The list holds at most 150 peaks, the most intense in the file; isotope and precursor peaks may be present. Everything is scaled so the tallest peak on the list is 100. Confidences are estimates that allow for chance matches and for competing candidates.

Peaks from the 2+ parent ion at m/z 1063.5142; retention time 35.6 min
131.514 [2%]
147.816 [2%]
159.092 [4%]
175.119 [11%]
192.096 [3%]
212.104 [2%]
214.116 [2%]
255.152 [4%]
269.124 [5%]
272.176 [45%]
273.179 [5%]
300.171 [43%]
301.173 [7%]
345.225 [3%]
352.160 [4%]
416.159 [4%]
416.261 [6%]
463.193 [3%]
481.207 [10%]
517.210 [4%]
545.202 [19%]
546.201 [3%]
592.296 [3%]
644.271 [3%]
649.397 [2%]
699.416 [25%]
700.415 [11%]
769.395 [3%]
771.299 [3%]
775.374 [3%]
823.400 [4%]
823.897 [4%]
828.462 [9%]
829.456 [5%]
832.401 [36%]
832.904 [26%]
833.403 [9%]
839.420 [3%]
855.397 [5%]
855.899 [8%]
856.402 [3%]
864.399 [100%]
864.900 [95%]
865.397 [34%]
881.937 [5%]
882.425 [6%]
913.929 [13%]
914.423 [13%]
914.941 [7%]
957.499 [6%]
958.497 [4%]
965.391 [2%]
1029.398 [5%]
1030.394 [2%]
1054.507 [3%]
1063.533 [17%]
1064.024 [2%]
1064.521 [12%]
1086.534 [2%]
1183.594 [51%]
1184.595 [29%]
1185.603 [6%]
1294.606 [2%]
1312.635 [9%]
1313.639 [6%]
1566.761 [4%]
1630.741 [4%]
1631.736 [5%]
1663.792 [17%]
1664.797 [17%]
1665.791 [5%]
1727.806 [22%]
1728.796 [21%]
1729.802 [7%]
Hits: {"WIVPGGGM[Oxidation]EPEEEPSVAAVR": "almost certain"}
Mods: oxidation on M8
Precursor error: -0.5 ppm
Explained intensity: 86%
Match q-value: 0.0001
Taxon: Homo sapiens
Precursor neutral mass: 2125.014 Da
Annotated peaks:
- 159.092: imm(W)
- 175.119: y(1)
- 212.104: int(PGG)
- 269.124: int(PGGG)
- 272.176: a(2)
- 273.179: a(2) iso1
- 300.171: b(2)
- 301.173: b(2) iso1
- 345.225: y(3)
- 416.159: int(PGGGM[Oxidation])
- 416.261: y(4)
- 545.202: int(PGGGM[Oxidation]E)
- 546.201: int(PGGGM[Oxidation]E) iso1
- 592.296: y(11)²⁺
- 699.416: y(7)
- 700.415: y(7) iso1
- 828.462: y(8)
- 832.401: y(17)-CH4SO²⁺
- 832.904: y(17)-CH4SO²⁺ iso1
- 833.403: y(17)-CH4SO²⁺ iso2
- 855.397: y(17)-H2O²⁺
- 855.899: y(17)-H2O²⁺ iso1
- 856.402: y(17)-H2O²⁺ iso2
- 864.399: y(17)²⁺
- 864.900: y(17)²⁺ iso1
- 865.397: y(17)²⁺ iso2
- 881.937: y(18)-CH4SO²⁺
- 913.929: y(18)²⁺
- 914.423: y(18)²⁺ iso1
- 957.499: y(9)
- 958.497: y(9) iso1
- 1054.507: precursor-H2O²⁺
- 1086.534: y(10)
- 1183.594: y(11)
- 1184.595: y(11) iso1
- 1185.603: y(11) iso2
- 1312.635: y(12)
- 1313.639: y(12) iso1
- 1630.741: y(16)
- 1631.736: y(16) iso1
- 1663.792: y(17)-CH4SO
- 1664.797: y(17)-CH4SO iso1
- 1665.791: y(17)-CH4SO iso2
- 1727.806: y(17)
- 1728.796: y(17) iso1
- 1729.802: y(17) iso2

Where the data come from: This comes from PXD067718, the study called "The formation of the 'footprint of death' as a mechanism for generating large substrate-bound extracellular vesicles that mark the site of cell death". Sample origin: Homo sapiens. Sample details: strain: A431; treatment: BH3-mimetic cocktail (ABT-737 plus S63845); dose: 2.5 µM ABT-737, 0.5 µM S63845. Protease for the digest: trypsin. The mass spectrometer used was Orbitrap Eclipse, with HCD as the fragmentation method.